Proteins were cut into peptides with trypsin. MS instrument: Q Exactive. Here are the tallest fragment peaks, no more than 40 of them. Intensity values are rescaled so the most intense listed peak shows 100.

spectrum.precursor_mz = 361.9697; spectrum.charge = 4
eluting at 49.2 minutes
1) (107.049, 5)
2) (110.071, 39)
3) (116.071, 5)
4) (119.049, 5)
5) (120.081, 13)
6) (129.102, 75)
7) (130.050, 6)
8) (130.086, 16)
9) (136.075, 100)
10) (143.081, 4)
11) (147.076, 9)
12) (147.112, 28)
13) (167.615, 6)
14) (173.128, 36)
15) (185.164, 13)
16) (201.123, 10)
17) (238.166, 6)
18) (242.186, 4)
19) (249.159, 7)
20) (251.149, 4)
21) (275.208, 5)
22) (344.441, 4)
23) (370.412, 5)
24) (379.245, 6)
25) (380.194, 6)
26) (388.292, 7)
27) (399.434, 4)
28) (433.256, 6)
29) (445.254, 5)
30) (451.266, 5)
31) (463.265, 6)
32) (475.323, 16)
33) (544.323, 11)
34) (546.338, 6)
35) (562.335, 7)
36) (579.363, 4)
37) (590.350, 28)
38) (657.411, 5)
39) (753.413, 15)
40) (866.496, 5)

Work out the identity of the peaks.
y1 147.11; y2 275.21; y3 388.29; y4 475.32; y4++ 238.17; y5 590.35; y6 753.41; y7 866.50; b2 242.19; b3 379.25; b5 579.36; y1-H2O 129.10; y1-NH3 130.09; b4-NH3 463.27; b5-NH3 562.34; internal TV-CO 173.13; internal TV 201.12; internal IH 251.15; internal IHTV 451.27; immonium H 110.07; immonium Y 136.08

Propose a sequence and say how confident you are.
KIHTVIYDSLKK
Confidence in the match: near certain
Alternatives: none close

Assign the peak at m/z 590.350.
The peak at m/z 590.350 belongs to y5, i.e. the last 5 residues (DSLKK), charge 1+.

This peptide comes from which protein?
DNA polymerase (2, P03680, Bacillus phage), residues 114 to 125.

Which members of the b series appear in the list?
b2, b3 and b5.